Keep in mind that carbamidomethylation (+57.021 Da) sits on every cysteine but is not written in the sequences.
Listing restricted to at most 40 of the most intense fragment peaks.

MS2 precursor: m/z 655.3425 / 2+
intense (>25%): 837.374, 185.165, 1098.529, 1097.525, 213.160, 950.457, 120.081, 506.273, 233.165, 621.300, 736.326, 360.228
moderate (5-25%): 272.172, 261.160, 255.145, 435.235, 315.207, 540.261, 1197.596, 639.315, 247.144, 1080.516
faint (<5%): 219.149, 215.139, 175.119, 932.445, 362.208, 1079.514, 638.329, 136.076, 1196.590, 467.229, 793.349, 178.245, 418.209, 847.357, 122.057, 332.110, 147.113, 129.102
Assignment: LVFLTDDAYPR
Assignment confidence: 0.99
Modifications: none
Elemental formula: C61H92N14O18
Intensity explained: 95%
Bonds covered: 10 of 10
Precursor neutral mass: 1308.670 Da
What each peak is: 120.081 = imm(F), 136.076 = imm(Y), 175.119 = y1+, 185.165 = a2+, 213.160 = b2+, 215.139 = int LT, 219.149 = int VF-CO, 233.165 = int FL-CO, 247.144 = int VF, 255.145 = y2-NH3+, 261.160 = int FL, 272.172 = y2+, 332.110 = int TDD, 360.228 = b3+, 362.208 = int FLT, 418.209 = y3-NH3+, 435.235 = y3+, 506.273 = y4+, 540.261 = y9-H2O++, 621.300 = y5+, 736.326 = y6+, 837.374 = y7+, 932.445 = y8-H2O+, 950.457 = y8+, 1079.514 = y9-H2O+, 1097.525 = y9+, 1098.529 = y9+ iso1, 1196.590 = y10+

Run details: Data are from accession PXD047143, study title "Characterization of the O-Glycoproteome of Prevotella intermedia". The sample was prepared from Prevotella intermedia ATCC 25611 = DSM 20706. Peptides were generated by digestion with trypsin. Measured on Orbitrap Fusion Lumos (HCD).